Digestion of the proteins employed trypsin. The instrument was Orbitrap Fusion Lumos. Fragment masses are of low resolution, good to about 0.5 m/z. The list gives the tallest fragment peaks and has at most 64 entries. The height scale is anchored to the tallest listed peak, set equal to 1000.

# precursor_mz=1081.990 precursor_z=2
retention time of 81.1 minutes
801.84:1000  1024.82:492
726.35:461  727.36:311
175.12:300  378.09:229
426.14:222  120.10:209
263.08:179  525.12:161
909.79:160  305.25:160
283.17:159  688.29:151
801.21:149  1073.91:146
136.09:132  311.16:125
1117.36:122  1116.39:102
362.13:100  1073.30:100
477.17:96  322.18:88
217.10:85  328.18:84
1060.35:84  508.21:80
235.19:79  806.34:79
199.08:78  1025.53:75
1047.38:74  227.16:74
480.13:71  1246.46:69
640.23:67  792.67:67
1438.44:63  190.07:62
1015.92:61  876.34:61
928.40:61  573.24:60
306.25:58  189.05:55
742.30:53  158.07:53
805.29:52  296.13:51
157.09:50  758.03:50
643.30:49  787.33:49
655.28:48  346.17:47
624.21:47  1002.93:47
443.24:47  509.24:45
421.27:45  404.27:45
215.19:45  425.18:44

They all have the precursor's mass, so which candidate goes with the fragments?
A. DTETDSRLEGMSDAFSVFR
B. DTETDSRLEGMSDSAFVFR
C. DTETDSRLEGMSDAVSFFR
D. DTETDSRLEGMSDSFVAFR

It's A: DTETDSRLEGMSDAFSVFR. The number of matched b and y ions is 16 for A, 14 for B, 14 for C and 13 for D.

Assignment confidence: 99%
Fragment ions: 120.10 is imm. F, 157.09 is y1-H2O, 158.07 is y1-NH3, 175.12 is y1, 189.05 is a2, 199.08 is b2-H2O, 217.10 is b2, 305.25 is y2-NH3, 322.18 is y2, 328.18 is b3-H2O, 346.17 is b3, 404.27 is y3-NH3, 421.27 is y3, 508.21 is y4, 655.28 is y5, 726.35 is y6, 758.03 is y13²⁺, 787.33 is b7-H2O, 801.84 is y14²⁺, 805.29 is b7, 909.79 is y16²⁺, 928.40 is y8, 1024.82 is y18²⁺, 1047.38 is b9, 1073.30 is prec-H2O²⁺, 1116.39 is y10